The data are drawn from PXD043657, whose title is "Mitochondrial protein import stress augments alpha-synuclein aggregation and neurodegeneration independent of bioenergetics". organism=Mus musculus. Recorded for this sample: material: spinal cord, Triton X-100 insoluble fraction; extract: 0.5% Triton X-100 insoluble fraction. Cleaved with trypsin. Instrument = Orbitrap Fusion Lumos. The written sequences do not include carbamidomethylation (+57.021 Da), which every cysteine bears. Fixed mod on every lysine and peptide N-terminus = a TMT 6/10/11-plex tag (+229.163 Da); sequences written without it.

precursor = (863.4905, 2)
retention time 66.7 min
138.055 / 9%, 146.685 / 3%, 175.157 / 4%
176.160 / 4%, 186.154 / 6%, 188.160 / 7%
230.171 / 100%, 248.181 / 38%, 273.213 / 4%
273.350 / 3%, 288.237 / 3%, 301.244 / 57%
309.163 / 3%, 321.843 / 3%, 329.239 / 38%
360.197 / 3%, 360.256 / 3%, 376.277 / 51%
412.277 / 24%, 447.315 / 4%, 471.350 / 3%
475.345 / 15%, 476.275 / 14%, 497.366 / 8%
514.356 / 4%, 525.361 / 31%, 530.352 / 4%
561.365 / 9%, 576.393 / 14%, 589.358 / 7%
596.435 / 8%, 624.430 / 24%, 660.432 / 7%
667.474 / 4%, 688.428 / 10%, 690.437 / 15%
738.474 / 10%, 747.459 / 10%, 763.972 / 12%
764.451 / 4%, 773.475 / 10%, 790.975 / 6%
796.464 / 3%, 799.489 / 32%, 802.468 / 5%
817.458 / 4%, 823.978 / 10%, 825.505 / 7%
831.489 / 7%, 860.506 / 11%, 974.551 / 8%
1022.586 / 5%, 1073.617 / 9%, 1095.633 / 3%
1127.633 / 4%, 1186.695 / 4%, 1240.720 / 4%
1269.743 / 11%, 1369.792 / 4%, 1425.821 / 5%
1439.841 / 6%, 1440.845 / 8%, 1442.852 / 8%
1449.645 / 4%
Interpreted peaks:
376.277,y1
475.345,y2
576.393,y3
690.437,y4
329.239,b1
476.275,b2
589.358,b3
688.428,b4
802.468,b5
773.475,y5-CH4SO
860.506,y6-CH4SO
974.551,y7-CH4SO
1073.617,y8-CH4SO
1186.695,y9-CH4SO
412.277,b2-CH4SO
525.361,b3-CH4SO
624.430,b4-CH4SO
738.474,b5-CH4SO
825.505,b6-CH4SO
301.244,a1
561.365,a3
660.432,a4
831.489,prec-CH4SO++
360.197,int(M(ox)LV)
230.171,cleaved tag
Best candidate: VM(ox)LVNSM(ox)NTVK, secure
Chemical formula: C68[13C]8H134N16[15N]2O22S2; Calculated monoisotopic mass: 1724.9571 Da; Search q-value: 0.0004; Protein's organism: Mus musculus; Order taken from the database: S6-M7